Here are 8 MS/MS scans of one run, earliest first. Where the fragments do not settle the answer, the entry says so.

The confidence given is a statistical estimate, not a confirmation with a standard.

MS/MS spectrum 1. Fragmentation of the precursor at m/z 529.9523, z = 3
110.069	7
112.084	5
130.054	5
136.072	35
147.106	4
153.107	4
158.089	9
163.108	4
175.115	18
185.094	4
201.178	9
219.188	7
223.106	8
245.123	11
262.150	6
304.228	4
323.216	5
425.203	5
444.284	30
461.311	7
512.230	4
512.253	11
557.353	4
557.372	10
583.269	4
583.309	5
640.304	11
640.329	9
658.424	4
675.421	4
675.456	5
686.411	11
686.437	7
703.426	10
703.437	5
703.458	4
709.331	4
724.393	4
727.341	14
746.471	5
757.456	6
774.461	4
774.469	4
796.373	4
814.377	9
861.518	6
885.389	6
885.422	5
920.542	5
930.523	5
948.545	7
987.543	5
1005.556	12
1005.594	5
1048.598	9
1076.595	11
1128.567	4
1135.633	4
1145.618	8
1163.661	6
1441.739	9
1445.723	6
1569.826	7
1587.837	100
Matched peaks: 245.123 (y(2)-NH3); 262.150 (y(2)); 461.311 (b(1)); 512.253 (y(4)); 557.372 (b(2)-NH3); 640.304 (y(6)); 675.456 (a(3)); 686.411 (b(3)-NH3); 703.437 (b(3)); 709.331 (y(7)-H2O); 727.341 (y(7)); 757.456 (b(4)-NH3); 774.469 (b(4)); 796.373 (y(8)-H2O); 814.377 (y(8)); 861.518 (b(5)); 885.422 (y(9)); 920.542 (a(6)); 930.523 (b(6)-H2O); 948.545 (b(6)); 987.543 (b(7)-H2O); 1005.556 (b(7)); 1048.598 (a(8)); 1076.595 (b(8)); 1145.618 (b(9)-H2O); 1587.837 (p)
Candidate: (itraq8)-RLEASSGASYSR
How sure: 0.99

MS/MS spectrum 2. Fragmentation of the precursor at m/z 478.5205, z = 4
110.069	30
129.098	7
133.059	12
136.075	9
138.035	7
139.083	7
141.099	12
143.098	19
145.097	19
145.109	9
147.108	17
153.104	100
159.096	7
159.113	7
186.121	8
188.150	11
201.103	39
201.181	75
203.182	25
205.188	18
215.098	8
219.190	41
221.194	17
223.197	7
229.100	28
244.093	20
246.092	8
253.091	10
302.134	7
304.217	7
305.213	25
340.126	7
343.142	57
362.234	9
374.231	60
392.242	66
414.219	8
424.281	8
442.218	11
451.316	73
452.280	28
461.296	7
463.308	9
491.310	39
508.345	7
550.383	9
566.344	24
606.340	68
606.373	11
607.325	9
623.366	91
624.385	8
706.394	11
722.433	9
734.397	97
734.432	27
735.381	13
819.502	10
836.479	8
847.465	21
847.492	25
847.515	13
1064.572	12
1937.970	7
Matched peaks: 305.213 (cleaved tag); 343.142 (internal PMN); 392.242 (b(1)); 451.316 (y(1)); 491.310 (b(2)); 566.344 (y(2)); 606.340 (b(3)); 623.366 (y(3)); 722.433 (y(4)); 734.397 (b(4)); 836.479 (y(5)); 847.492 (b(5)); 1064.572 (y(7))
Candidate: (itraq8)-SVDQLPMNVGDK(itraq8)
How sure: 0.99

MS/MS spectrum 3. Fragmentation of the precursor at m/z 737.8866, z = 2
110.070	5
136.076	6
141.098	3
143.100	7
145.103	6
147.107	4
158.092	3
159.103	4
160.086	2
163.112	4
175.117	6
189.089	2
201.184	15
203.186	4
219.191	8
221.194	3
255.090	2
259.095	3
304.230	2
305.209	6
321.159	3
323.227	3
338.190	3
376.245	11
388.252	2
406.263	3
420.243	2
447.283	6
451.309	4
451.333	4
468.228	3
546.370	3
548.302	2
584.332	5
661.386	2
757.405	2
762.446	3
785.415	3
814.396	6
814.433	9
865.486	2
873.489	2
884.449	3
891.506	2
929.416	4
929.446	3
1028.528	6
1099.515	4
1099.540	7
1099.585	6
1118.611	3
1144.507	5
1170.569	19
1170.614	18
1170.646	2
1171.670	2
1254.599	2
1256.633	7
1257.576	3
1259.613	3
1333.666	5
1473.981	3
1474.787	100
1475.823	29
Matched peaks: 136.076 (immonium Y); 158.092 (y(1)-NH3); 175.117 (y(1)); 305.209 (cleaved tag); 321.159 (y(2)-NH3); 376.245 (b(1)); 447.283 (b(2)); 468.228 (y(3)-NH3); 661.386 (b(4)); 814.396 (y(6)); 929.446 (y(7)); 1099.540 (y(9))
Candidate: (itraq8)-AAVDTEVFYR
How sure: 0.90

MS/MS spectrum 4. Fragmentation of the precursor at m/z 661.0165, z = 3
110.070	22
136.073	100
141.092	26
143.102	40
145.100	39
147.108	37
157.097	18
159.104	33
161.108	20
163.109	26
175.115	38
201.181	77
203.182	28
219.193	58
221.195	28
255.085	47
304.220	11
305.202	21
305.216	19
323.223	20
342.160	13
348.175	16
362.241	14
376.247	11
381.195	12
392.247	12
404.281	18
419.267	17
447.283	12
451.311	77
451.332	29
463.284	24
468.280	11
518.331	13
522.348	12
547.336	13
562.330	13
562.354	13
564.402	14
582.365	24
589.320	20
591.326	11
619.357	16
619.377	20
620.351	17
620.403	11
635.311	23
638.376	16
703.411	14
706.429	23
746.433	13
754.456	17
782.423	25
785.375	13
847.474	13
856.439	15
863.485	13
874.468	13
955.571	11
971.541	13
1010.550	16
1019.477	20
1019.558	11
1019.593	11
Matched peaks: 136.073 (immonium Y); 305.216 (cleaved tag); 362.241 (b(1)); 451.311 (y(1)); 463.284 (b(2)); 562.354 (b(3)); 582.365 (y(2)); 619.377 (b(4)); 782.423 (b(5)); 856.439 (y(4)-H2O); 874.468 (y(4)); 1010.550 (b(7))
Candidate: (itraq8)-GTVGYLDPEYMK(itraq8)
How sure: 0.99

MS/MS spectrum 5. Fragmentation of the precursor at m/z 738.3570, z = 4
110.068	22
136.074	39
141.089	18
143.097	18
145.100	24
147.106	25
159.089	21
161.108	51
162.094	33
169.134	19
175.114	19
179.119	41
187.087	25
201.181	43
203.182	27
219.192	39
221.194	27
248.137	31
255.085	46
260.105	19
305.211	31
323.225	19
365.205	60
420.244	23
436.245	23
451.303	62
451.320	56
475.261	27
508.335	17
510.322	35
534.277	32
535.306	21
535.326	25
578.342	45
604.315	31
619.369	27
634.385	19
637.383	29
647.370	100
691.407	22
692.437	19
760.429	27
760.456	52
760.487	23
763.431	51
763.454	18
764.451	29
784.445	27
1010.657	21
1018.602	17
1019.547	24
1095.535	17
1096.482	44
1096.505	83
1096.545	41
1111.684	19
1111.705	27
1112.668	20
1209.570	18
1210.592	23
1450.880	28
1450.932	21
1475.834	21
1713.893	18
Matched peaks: 110.068 (immonium H); 136.074 (immonium Y); 305.211 (cleaved tag); 420.244 (b(1)); 475.261 (y(5)); 534.277 (b(3)); 604.315 (y(6)); 619.369 (a(4)); 647.370 (b(4)); 760.456 (b(5)); 1019.547 (b(7)); 1096.482 (y(10)); 1209.570 (y(11))
Candidate: (itraq8)-DGGLLMQLDGNSHVIYAEEEAAGTR
How sure: 0.90

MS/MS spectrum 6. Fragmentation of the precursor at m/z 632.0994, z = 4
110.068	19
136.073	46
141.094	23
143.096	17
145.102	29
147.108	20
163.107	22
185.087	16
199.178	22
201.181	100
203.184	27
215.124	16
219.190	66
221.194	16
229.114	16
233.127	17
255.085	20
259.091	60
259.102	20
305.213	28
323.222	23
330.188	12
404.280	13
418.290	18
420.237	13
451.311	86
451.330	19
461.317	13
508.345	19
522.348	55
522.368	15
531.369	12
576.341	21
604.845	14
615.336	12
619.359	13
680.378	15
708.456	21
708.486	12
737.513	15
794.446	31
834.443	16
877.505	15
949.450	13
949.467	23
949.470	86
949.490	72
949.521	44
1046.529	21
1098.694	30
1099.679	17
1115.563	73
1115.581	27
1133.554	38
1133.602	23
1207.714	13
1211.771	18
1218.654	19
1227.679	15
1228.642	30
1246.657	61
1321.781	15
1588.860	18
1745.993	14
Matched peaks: 305.213 (cleaved tag); 451.311 (y(1)); 461.317 (b(1)); 522.348 (y(2)); 680.378 (b(11)^2); 708.456 (y(4)); 834.443 (b(6)); 949.490 (b(7)); 1046.529 (b(8)); 1115.563 (b(9)-H2O); 1133.554 (b(9)); 1218.654 (a(10)); 1228.642 (b(10)-H2O); 1246.657 (b(10))
Candidate: (itraq8)-RGGAGMDPSIILDMVSVAK(itraq8)
How sure: 0.99

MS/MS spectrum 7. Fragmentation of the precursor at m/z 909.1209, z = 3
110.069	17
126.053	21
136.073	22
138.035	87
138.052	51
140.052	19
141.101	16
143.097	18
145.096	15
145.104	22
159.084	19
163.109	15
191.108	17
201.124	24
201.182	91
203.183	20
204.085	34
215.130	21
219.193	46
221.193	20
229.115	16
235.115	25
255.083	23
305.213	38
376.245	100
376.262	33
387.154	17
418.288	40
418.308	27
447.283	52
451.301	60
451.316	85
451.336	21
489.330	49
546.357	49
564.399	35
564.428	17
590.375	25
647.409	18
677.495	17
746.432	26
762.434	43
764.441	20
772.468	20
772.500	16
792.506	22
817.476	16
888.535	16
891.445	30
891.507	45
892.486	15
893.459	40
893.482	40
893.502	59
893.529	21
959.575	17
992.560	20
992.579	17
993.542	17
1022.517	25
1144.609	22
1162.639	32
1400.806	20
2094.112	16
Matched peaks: 110.069 (immonium H); 305.213 (cleaved tag); 376.245 (b(1)); 447.283 (b(2)); 546.357 (b(3)); 647.409 (b(4)); 762.434 (b(5)); 1022.517 (b(7))
Candidate: (itraq8)-AAVTDEMVDAFMAVRPLPHM(ox)FG
How sure: 0.45
Other candidates: (itraq8)-AAVTDEMVDAFM(ox)AVRPLPHMFG, probability 0.40

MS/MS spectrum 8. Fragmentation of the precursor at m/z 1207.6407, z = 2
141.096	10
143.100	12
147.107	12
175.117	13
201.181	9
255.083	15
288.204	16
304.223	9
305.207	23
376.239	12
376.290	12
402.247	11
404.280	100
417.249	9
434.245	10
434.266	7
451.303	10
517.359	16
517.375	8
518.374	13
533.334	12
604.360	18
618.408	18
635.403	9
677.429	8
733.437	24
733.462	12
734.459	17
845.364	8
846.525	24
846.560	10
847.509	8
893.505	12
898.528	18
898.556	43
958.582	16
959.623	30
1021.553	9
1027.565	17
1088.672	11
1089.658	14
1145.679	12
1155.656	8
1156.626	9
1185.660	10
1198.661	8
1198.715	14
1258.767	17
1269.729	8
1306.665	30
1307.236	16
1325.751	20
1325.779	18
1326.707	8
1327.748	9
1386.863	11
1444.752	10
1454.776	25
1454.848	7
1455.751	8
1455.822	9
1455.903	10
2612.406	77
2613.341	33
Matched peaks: 175.117 (y(1)); 288.204 (y(2)); 376.290 (a(1)); 404.280 (b(1)); 417.249 (y(3)); 517.359 (b(2)); 618.408 (b(3)); 733.437 (b(4)); 846.525 (b(5)); 959.623 (b(6)); 1088.672 (b(7)); 1145.679 (b(8)); 1198.661 (p-H2O^2); 1258.767 (b(9))
Candidate: (itraq8)-VLTDLIEGLHEPASSMELR
How sure: 0.99

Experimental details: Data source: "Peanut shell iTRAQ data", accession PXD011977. The sample was sourced from Arachis hypogaea. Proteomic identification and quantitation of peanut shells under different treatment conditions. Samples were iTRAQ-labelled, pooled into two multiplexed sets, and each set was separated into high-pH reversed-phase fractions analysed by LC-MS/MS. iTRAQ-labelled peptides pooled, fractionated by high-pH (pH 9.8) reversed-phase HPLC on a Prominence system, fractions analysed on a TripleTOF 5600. Sample details: run type: fraction series; material: shell; extract: high-pH reversed-phase peptide fraction; itraq channels: mixed treatment conditions. The peptides result from digestion with trypsin. The instrument was TripleTOF 5600.